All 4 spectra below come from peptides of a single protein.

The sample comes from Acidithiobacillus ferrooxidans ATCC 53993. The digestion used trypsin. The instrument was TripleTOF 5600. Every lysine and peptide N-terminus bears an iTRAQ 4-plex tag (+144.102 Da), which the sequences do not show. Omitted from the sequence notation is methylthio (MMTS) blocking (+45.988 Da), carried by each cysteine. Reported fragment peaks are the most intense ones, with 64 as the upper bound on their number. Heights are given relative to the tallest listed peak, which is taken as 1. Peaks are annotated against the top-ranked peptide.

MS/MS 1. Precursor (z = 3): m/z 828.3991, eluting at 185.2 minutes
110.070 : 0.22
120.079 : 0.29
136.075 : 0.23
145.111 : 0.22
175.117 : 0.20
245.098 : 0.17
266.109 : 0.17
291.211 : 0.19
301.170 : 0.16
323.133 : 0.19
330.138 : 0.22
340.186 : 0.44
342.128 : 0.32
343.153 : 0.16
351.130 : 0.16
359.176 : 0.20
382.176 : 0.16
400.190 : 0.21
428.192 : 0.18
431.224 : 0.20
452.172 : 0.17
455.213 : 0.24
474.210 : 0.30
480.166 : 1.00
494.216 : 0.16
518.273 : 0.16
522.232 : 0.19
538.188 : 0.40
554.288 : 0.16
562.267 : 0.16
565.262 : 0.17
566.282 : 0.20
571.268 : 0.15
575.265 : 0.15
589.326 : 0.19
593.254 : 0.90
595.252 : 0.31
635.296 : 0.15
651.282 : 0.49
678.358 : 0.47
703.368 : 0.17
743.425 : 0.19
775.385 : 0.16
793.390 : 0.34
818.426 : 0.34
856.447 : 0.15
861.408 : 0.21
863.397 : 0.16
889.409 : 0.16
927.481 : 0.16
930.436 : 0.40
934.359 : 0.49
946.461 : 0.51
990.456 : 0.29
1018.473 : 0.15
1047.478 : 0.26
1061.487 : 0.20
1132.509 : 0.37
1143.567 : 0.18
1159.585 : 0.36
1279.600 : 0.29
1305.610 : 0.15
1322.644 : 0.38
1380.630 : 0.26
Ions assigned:
ion	m/z
H immonium	110.07
F immonium	120.08
y1+	175.12
a1+	266.11
int PLE	340.19
y3-H2O+	400.19
y8-H2O++	522.23
b3+	538.19
b4+	651.28
y5+	678.36
y6-H2O+	775.39
y6+	793.39
b6+	861.41
y7+	930.44
b7+	990.46
y8+	1061.49
y9+	1132.51
y10+	1279.60
y11+	1380.63
Best match: CPM(ox)IPLEITFAMHDFIQDR [99%]

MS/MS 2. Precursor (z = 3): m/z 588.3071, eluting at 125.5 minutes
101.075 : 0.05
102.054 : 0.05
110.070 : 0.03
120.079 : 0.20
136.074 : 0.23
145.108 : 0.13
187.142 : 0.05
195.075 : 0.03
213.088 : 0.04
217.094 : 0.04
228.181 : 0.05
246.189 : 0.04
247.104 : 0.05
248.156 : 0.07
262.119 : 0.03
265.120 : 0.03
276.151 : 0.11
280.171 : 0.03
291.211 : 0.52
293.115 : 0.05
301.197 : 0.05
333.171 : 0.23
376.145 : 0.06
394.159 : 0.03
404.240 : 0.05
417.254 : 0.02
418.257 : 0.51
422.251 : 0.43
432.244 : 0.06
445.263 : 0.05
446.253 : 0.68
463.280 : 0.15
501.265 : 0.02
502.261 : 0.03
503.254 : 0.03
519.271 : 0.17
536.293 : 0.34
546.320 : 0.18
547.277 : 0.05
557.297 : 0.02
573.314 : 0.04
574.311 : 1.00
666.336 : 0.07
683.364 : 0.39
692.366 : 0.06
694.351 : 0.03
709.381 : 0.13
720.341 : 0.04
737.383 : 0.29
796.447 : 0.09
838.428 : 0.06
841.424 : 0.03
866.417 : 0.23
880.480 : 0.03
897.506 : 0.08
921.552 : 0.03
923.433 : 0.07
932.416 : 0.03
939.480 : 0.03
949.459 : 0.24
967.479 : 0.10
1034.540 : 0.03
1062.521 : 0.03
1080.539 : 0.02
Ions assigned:
ion	m/z
E immonium	102.05
F immonium	120.08
Y immonium	136.07
whole tag	145.11
a1+	248.16
int FN	262.12
b1+	276.15
y1+	291.21
int YE	293.12
b2+	333.17
int YET	394.16
y2-H2O+	404.24
a3+	418.26
y2+	422.25
b3+	446.25
y3-NH3+	519.27
y3+	536.29
a4+	546.32
b4-NH3+	557.30
b4+	574.31
y4-NH3+	666.34
y4+	683.36
a5+	709.38
b5-NH3+	720.34
b5+	737.38
y5+	796.45
b6+	866.42
y6-NH3+	880.48
y6+	897.51
b7-H2O+	949.46
b7+	967.48
b8-H2O+	1062.52
b8+	1080.54
Best match: MGIQYETLFNMK [99%]

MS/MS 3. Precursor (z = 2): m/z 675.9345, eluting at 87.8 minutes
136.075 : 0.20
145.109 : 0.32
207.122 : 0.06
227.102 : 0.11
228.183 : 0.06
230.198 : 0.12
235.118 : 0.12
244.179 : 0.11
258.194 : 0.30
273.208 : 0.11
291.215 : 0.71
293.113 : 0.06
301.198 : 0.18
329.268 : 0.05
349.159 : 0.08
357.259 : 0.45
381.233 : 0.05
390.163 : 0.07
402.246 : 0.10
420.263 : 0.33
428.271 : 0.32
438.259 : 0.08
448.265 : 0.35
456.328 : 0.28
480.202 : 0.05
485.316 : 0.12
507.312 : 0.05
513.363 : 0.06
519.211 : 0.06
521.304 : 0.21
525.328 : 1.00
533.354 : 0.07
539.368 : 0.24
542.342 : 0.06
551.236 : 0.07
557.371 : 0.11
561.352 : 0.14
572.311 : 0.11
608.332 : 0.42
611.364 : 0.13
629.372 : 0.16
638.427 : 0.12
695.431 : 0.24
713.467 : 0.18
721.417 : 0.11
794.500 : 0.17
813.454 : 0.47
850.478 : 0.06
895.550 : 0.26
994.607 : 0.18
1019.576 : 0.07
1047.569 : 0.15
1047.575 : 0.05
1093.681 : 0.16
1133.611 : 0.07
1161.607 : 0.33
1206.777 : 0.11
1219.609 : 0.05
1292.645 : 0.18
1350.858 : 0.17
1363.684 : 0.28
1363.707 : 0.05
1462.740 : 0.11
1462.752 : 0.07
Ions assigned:
ion	m/z
whole tag	145.11
int PH-CO	207.12
a1+	230.20
int PH	235.12
b1+	258.19
y1+	291.22
a2+	329.27
b2+	357.26
y2+	428.27
b3+	456.33
y3-H2O+	507.31
y3+	525.33
b4-H2O+	539.37
b4+	557.37
b5-H2O+	638.43
y5+	695.43
b6+	713.47
y6+	794.50
y7+	895.55
y8+	994.61
y9+	1093.68
Best match: IVVTVGLPHK [99%]

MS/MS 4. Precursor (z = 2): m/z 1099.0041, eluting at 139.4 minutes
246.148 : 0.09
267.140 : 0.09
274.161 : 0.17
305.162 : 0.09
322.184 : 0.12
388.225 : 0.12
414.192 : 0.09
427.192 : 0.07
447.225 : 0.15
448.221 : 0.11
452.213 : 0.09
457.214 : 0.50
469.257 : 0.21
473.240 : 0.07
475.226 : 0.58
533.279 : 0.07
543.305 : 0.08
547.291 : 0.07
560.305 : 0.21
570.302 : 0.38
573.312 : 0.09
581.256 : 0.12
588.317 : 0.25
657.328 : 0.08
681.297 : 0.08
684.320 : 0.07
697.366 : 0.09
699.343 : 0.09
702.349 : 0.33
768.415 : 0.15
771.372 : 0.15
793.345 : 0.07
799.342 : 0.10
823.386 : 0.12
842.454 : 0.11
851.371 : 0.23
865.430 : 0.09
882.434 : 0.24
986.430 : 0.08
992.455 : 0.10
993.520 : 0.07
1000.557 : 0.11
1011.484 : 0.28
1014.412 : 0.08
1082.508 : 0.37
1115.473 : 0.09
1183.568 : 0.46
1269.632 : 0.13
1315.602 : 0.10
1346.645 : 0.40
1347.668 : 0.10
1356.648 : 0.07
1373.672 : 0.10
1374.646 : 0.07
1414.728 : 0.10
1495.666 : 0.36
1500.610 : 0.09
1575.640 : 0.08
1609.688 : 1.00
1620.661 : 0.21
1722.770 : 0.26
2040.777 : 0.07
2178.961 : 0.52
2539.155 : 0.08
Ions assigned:
ion	m/z
y2-NH3+	305.16
y2+	322.18
a3+	447.23
b3-H2O+	457.21
y3+	469.26
b3+	475.23
b4-H2O+	570.30
b4+	588.32
y5+	697.37
b5+	702.35
y6+	768.42
y7-NH3+	865.43
y7+	882.43
y8+	1011.48
b7+	1014.41
y9+	1082.51
b8+	1115.47
y10+	1183.57
y11+	1346.65
b12+	1500.61
y13+	1609.69
y14+	1722.77
Best match: ENSINCYTAENAVEFFR [99%]

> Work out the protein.
NAD(P)/FAD-dependent oxidoreductase (DN052_09350, A0A2W1K2S0).

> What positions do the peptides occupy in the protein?
ENSINCYTAENAVEFFR (122-138), IVVTVGLPHK (148-157), CPMIPLEITFAMHDFIQDR (158-176), MGIQYETLFNMK (210-221).

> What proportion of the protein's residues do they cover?
Covered residues: 58/379 (15%).